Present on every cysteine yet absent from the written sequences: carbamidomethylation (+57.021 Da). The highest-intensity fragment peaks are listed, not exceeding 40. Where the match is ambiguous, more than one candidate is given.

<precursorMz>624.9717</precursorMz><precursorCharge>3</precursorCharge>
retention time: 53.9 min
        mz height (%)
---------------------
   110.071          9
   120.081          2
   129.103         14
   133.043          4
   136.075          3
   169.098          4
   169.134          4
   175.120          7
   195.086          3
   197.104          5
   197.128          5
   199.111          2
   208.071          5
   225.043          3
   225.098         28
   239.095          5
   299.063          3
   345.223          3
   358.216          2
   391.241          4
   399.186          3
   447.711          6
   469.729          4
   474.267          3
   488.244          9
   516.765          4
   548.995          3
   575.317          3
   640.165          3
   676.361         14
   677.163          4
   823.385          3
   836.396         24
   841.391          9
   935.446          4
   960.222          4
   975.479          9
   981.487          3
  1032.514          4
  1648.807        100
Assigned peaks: 175.12 y1 +R | 345.22 y3 +LG | 474.27 y4 +E | 575.32 y5 +T | 676.36 y6 +T | 836.40 y7 +C | 935.45 y8 +V | 1032.51 y9 +P | 516.77 y9^2+ | 1648.81 y14 | 225.10 b2 +SH | 841.39 b7 | 469.73 b8^2+ +P | 823.39 b7-H2O | 197.10 a2 | 169.13 internal PV-CO | 197.13 internal PV | 110.07 H immonium | 120.08 F immonium | 133.04 C(cam) immonium
Plausible peptides:
#1 SHPRDFTPVCTTELGR (confidence 99%)
Intensity explained: 73%
Cleavages seen: 9 of 15
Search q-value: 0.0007
Protein match: Peroxiredoxin-6 (Prdx6, O08709)
Location: 38-53
Organism: Mus musculus
Neutral mass: 1871.893 Da
Residues whose order the peaks leave open: S1-H2, P3-T7, L14-G15

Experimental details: This sample is of Mus musculus origin. No digest: the peptides were measured without adding a protease. The instrument was Q Exactive.